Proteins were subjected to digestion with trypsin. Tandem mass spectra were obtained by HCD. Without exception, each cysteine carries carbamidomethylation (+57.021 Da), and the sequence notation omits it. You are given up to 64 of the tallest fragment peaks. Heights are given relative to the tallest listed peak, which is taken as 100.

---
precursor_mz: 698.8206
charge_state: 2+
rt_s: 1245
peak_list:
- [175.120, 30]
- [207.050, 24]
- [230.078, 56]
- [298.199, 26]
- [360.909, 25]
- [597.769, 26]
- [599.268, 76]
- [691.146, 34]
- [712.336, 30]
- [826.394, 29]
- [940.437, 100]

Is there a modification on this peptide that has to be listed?
No, none.

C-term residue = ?
Arginine [R].

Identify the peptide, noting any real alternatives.
NDNINNITYCR - 0.99

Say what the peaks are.
175.120 is y1 +R, 599.268 is y4 +TYC, 712.336 is y5 +I, 826.394 is y6 +N, 940.437 is y7 +N, 230.078 is b2 +ND

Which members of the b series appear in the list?
b2.

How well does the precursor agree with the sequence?
The calculated m/z is 698.8173, so the error is +4.7 ppm.

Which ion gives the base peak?
m/z 940.437 is y7: the last 7 residues (NNITYCR), charge 1+.